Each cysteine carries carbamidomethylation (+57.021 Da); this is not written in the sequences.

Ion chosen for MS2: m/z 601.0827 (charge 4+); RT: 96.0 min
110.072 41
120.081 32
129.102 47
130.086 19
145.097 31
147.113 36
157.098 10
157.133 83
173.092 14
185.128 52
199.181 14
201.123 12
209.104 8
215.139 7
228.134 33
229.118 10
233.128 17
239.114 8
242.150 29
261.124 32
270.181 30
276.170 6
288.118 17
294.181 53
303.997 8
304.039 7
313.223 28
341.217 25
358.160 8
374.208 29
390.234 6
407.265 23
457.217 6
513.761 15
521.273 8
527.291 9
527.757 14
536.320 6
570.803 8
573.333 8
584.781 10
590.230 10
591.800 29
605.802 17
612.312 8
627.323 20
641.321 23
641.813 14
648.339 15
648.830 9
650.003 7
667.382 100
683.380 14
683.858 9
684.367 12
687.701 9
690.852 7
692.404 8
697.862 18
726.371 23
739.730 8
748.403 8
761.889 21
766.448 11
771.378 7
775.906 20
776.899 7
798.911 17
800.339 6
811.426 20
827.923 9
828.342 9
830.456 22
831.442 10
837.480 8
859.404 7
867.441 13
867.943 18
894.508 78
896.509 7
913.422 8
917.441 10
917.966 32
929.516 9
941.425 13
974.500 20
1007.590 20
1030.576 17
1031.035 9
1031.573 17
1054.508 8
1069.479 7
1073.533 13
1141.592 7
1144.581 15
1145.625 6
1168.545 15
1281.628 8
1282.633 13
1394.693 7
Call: IAGVIITHAHEDHIGAVPYLFK
Posterior probability: 0.99
Mods: none
Mass error: +2.6 ppm
Bonds covered: 15 of 21
Source protein: Ribonuclease J (rnj, A0AAI8MQ03)
Organism: Helicobacter cinaedi
Neutral mass: 2400.302 Da
Assigned peaks: 110.072: imm. H, 120.081: imm. F, 129.102: y1-H2O, 130.086: y1-NH3, 147.113: y1, 157.098: internal GV, 157.133: a2, 185.128: b2, 209.104: internal HA, 215.139: internal IT, 228.134: internal AGV, 233.128: internal PY-CO, 239.114: internal TH, 242.150: b3, 261.124: internal PY, 270.181: internal GVI, 276.170: y2-H2O, 294.181: y2, 313.223: a4, 341.217: b4, 374.208: internal PYL, 390.234: y3-NH3, 407.265: y3, 521.273: internal PYLF, 612.312: y16+++, 650.003: y17+++, 667.382: y5, 687.701: y18+++, 697.862: b13++, 739.730: y20+++, 766.448: y6, 798.911: y14++, 837.480: y7, 867.441: y15++, 867.943: y15++ isotope, 894.508: y8, 917.966: y16++, 974.500: y17++, 1007.590: y9

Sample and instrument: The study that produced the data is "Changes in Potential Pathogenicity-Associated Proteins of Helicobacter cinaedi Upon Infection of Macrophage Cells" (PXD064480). The sample under study is from Helicobacter cinaedi CCUG 18818 = ATCC BAA-847. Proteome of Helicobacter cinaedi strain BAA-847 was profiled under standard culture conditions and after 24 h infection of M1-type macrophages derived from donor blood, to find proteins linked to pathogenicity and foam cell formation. Recorded for this sample: strain: ATCC BAA-847. Cleavage enzyme: trypsin. The mass spectrometer was Q Exactive HF.